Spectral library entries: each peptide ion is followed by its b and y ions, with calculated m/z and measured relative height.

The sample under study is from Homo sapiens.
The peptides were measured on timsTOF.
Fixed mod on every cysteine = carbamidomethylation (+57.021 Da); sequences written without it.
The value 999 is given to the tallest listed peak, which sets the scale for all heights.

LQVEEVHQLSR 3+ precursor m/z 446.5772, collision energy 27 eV
320.68 488 y5^2
370.21 445 y6^2
375.24 134 y3
434.74 640 y7^2
470.26 617 b4
482.25 483 b8^2
499.26 841 y8^2
503.29 521 y4
548.79 999 y9^2
582.31 722 b10^2
599.30 339 b5
612.82 612 y10^2
640.35 258 y5
698.37 359 b6
739.42 698 y6
835.43 272 b7
868.46 277 y7
997.51 545 y8
1096.57 249 y9

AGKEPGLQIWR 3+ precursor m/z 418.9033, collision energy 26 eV
361.20 526 y2
386.20 421 b4
391.21 602 b8^2
474.28 783 y3
483.26 549 b5
540.28 999 b6
602.34 614 y4
653.36 637 b7
715.42 584 y5
772.45 380 y6
781.42 573 b8
869.50 707 y7
998.54 415 y8

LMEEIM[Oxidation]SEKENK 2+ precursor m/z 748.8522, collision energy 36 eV
245.13 895 b2
374.17 779 b3
390.20 767 y3
503.22 999 b4
518.29 790 y4
734.37 581 y6
763.34 569 b6
979.41 593 b8
994.49 709 y8
1252.57 604 y10

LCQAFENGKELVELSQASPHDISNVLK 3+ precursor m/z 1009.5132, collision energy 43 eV
473.22 739 b4
590.82 701 y11^2
620.29 285 b5
654.85 999 y12^2
698.36 732 y13^2
749.33 502 b6
788.45 695 y7
816.41 602 b14^2
990.03 677 y18^2
1022.56 428 y9
1109.59 410 y10
1180.63 484 y11
1277.62 652 b23^2
1277.66 298 y23^2
1290.61 397 b11
1395.72 360 y13

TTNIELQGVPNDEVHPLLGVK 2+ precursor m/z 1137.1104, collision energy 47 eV
559.27 560 b5
626.42 999 y6
672.36 347 b6
800.41 540 b7
857.44 357 b8
956.50 999 b9
991.59 673 y9
1106.62 398 y10
1317.72 367 y12
1473.81 326 y14
1647.80 734 b15